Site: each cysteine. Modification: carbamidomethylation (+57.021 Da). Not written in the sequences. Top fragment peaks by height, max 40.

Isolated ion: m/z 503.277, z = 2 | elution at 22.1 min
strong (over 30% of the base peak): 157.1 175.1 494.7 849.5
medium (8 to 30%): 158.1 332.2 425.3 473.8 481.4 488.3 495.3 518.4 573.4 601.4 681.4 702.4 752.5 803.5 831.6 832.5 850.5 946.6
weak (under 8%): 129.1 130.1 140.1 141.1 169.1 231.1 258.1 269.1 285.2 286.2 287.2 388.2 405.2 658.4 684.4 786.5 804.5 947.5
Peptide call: RPAYITER (very high, 99%)
Modified residues: none
Calculated monoisotopic mass: 1004.5403 Da
Intensity explained: 73%
Backbone bonds with an ion: 7 of 7
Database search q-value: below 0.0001
Annotation:
129.1 a1
157.1 y1-H2O
175.1 y1
286.2 y2-H2O
287.2 y2-NH3
332.2 y5-H2O++
388.2 y3-NH3
405.2 y3
425.3 y7++
488.3 b4
494.7 precursor-H2O++
518.4 y4
573.4 a5
601.4 b5
681.4 y5
684.4 b6-H2O
702.4 b6
752.5 y6
803.5 a7
831.6 b7
849.5 y7
850.5 y7 isotope

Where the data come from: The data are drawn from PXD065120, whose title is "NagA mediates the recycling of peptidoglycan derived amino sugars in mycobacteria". This sample is of Mycolicibacterium smegmatis origin. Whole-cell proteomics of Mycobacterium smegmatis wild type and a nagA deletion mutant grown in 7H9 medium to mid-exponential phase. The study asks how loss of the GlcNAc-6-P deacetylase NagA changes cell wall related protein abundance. Conditions of this sample: material: whole cells; medium: Middlebrook 7H9; time: mid-exponential phase (OD600 0.8); genotype: nagA deletion mutant. Protein cleavage by trypsin. The measurements were made on Orbitrap Fusion. The fragment scans are low resolution (about ±0.5 m/z).